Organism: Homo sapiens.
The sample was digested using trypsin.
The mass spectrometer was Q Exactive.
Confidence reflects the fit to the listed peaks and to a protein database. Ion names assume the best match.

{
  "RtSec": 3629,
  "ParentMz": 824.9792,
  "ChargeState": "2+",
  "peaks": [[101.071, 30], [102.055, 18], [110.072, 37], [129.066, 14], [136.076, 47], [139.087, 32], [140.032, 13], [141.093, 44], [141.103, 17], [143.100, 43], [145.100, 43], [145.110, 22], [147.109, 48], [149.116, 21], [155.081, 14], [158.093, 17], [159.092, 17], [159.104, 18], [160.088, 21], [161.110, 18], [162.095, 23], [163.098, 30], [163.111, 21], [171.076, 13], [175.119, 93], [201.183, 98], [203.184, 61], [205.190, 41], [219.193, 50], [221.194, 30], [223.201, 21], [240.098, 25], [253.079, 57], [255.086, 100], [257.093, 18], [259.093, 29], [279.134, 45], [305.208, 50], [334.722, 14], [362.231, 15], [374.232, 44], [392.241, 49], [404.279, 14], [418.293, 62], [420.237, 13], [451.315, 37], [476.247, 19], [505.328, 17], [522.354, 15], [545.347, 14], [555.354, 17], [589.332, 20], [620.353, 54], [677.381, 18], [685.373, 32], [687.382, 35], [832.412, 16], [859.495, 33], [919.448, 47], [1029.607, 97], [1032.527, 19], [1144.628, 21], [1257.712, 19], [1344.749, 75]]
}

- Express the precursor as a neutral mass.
  1647.944 Da = 2 × (m/z − 1.00728).

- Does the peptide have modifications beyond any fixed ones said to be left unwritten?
  Yes. Modification entry: an iTRAQ 8-plex tag on the N-terminus.

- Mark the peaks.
  175.119  y1 +R
545.347  y5
859.495  y8 +SNI
1029.607  y10 +GI
1144.628  y11 +D
1257.712  y12 +L
392.241  b1 +(+304.21)-S
505.328  b2 +L
620.353  b3 +D
677.381  b4 +G
158.093  y1-NH3
1344.749  b11-NH3

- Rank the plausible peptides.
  {"(+304.21)-SLDGISNIGSIIR": "99%"}